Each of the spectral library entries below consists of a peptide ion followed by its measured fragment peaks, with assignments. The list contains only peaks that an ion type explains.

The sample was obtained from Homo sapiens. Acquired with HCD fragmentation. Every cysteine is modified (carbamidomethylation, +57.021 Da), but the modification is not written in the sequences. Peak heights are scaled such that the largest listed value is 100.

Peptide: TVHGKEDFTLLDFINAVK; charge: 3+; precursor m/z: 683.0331
mass=147.113;height=11.82 y1,mass=173.129;height=39.94 a2,mass=187.143;height=20.17 int. TL-CO,mass=201.123;height=17.59 b2
mass=215.139;height=17.66 int. TL,mass=229.119;height=12.76 int. LD,mass=263.101;height=5.47 int. DF,mass=338.181;height=20.84 b3
mass=376.187;height=6.05 int. LDF,mass=431.260;height=13.56 y4,mass=499.238;height=17.65 b9-H2O++,mass=508.247;height=14.67 b9++
mass=544.346;height=23.11 y5,mass=555.784;height=6.51 b10-H2O++,mass=564.787;height=12.13 b10++,mass=691.418;height=35.45 y6
mass=767.363;height=11.89 b7,mass=806.440;height=100.00 y7,mass=914.442;height=13.00 b8,mass=919.525;height=85.01 y8
mass=923.995;height=11.88 y16++,mass=924.488;height=16.02 y16++ isotope,mass=997.481;height=5.56 b9-H2O,mass=1015.490;height=17.57 b9
mass=1032.611;height=16.64 y9,mass=1128.572;height=16.04 b10
Probability correct: 0.99

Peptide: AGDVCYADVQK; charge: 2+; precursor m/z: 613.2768
mass=88.040;height=2.30 immonium D,mass=101.071;height=10.78 a2,mass=129.066;height=20.34 b2,mass=129.102;height=21.81 y1-H2O
mass=130.086;height=9.52 y1-NH3,mass=133.043;height=9.45 immonium C(cam),mass=136.076;height=7.69 immonium Y,mass=147.113;height=15.76 y1
mass=187.107;height=22.56 int. DV-CO,mass=215.103;height=4.36 int. DV,mass=228.135;height=4.85 int. VQ,mass=244.093;height=100.00 b3
mass=257.161;height=9.17 y2-H2O,mass=258.144;height=13.07 y2-NH3,mass=260.106;height=5.21 int. VC,mass=272.123;height=5.82 int. GDV
mass=275.171;height=14.00 y2,mass=296.106;height=5.65 int. CY-CO,mass=315.165;height=32.28 a4,mass=324.101;height=7.20 int. CY
mass=343.160;height=10.40 b4,mass=350.133;height=2.38 int. YAD,mass=374.240;height=13.12 y3,mass=395.138;height=4.54 int. CYA
mass=442.198;height=9.06 y7++,mass=489.267;height=10.00 y4,mass=510.162;height=10.94 int. CYAD,mass=560.306;height=23.89 y5
mass=723.367;height=36.74 y6,mass=866.369;height=8.15 y7-NH3,mass=883.397;height=62.26 y7,mass=982.459;height=8.62 y8
Probability correct: 0.99

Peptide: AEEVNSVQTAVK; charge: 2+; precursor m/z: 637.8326
mass=129.102;height=5.91 y1-H2O,mass=130.086;height=6.37 y1-NH3,mass=147.113;height=17.64 y1,mass=171.113;height=8.27 int. AV
mass=173.092;height=55.76 a2,mass=201.087;height=100.00 b2,mass=201.123;height=13.76 int. EV-CO,mass=211.108;height=6.37 int. EV-H2O
mass=229.118;height=6.14 int. EV,mass=246.181;height=7.62 y2,mass=259.092;height=7.29 int. EE,mass=283.139;height=4.21 int. VNS-H2O
mass=301.150;height=4.80 int. VNS,mass=317.218;height=8.32 y3,mass=330.129;height=66.41 b3,mass=400.218;height=4.21 int. VNSV
mass=401.202;height=7.90 a4,mass=418.266;height=20.42 y4,mass=429.199;height=9.36 b4,mass=529.303;height=5.92 y5-NH3
mass=546.324;height=26.42 y5,mass=645.392;height=21.86 y6,mass=732.424;height=35.47 y7,mass=828.451;height=5.61 y8-H2O
mass=829.443;height=12.46 y8-NH3,mass=846.467;height=91.65 y8,mass=928.509;height=4.47 y9-NH3,mass=945.534;height=35.60 y9
mass=1056.560;height=4.77 y10-H2O,mass=1057.557;height=7.04 y10-NH3,mass=1074.578;height=27.17 y10
Probability correct: 0.99